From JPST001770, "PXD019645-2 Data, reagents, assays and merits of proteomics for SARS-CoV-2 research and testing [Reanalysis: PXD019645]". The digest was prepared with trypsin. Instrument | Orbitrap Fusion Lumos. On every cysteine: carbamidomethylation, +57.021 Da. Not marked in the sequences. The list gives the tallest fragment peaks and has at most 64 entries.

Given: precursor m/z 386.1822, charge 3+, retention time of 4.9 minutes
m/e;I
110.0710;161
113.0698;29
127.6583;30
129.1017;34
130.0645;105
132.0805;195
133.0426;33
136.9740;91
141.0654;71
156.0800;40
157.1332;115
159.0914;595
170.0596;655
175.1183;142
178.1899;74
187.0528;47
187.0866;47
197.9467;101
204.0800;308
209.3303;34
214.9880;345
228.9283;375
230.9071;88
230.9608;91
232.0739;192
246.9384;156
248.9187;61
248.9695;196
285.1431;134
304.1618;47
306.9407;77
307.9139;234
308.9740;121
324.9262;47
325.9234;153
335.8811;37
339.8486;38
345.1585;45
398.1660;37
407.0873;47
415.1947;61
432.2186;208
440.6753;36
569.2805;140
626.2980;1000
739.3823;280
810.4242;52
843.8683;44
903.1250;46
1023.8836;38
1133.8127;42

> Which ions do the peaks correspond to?
175.1183 -> y1 | 304.1618 -> y2 | 432.2186 -> y3 | 569.2805 -> y4 | 285.1431 -> y4++ | 626.2980 -> y5 | 739.3823 -> y6 | 810.4242 -> y7 | 415.1947 -> y3-NH3 | 345.1585 -> int CAI | 110.0710 -> immonium H | 133.0426 -> immonium C(cam) | 159.0914 -> immonium W

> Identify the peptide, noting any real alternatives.
WCAIGHQER
Conf.: 99%
Lower-ranked matches: none

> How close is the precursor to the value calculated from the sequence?
Theory gives m/z 386.1821; the error is then +0.4 ppm.